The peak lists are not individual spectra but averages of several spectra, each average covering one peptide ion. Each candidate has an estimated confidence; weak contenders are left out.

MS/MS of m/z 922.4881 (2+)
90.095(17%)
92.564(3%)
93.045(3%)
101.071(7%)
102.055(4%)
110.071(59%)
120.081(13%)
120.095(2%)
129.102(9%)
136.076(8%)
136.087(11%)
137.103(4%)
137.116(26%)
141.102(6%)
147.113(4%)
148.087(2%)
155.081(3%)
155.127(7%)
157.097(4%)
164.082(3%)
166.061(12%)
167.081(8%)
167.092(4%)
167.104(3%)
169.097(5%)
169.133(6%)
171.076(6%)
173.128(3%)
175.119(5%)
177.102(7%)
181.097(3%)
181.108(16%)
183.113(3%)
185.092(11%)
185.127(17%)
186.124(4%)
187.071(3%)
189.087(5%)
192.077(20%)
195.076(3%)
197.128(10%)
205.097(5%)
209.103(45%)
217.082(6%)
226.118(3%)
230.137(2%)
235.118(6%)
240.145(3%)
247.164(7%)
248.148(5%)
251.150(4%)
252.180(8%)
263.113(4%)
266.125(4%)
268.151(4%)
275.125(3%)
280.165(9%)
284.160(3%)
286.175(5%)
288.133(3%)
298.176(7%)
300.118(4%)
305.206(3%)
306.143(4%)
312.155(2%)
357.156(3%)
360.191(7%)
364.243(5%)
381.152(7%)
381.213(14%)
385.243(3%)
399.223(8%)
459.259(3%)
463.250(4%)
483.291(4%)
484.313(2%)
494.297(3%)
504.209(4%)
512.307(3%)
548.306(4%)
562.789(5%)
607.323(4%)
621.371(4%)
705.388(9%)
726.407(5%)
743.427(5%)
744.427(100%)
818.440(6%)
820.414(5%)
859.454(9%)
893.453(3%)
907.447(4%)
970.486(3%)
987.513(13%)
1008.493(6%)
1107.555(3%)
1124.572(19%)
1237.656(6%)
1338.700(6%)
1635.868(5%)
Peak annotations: 101.071: immonium Q | 110.071: immonium H | 136.076: immonium Y | 157.097: PS-CO internal | 167.081: PS-H2O internal | 169.133: PV-CO internal | 181.108: a2 | 185.092: PS internal | 185.127: y1 | 197.128: PV internal | 209.103: b2 | 235.118: HP internal | 251.150: LH internal | 266.125: HQ internal | 280.165: PSL-H2O internal | 286.175: y2 | 298.176: PSL internal | 312.155: DPV internal | 360.191: PVY internal | 381.152: HQD internal | 385.243: y3 | 399.223: PSLT internal | 459.259: PVYV internal | 463.250: VYVT internal | 512.307: PSLTL internal | 548.306: y4 | 562.789: y9(2+) | 607.323: b6 | 744.427: y6 | 818.440: y14(2+) | 859.454: y7 | 970.486: y8-NH3 | 987.513: y8 | 1124.572: y9 | 1237.656: y10 | 1338.700: y11 | 1635.868: y14
Suggested sequence: AHPSLTLHQDPVYVTR[+10.0083]
Confidence: 99%
Modified residues: a heavy SILAC label on R16
Chemical formula: C76[13C]6H128N20[15N]4O24
Calculated monoisotopic mass: 1842.9616 Da
Share of listed intensity explained: 56%
Protein's organism: Escherichia coli
Order taken from the database: A1-H2, P3-L5, P11-V12

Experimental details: The sample analysed here came from Escherichia coli. The peptide ions were fragmented by HCD.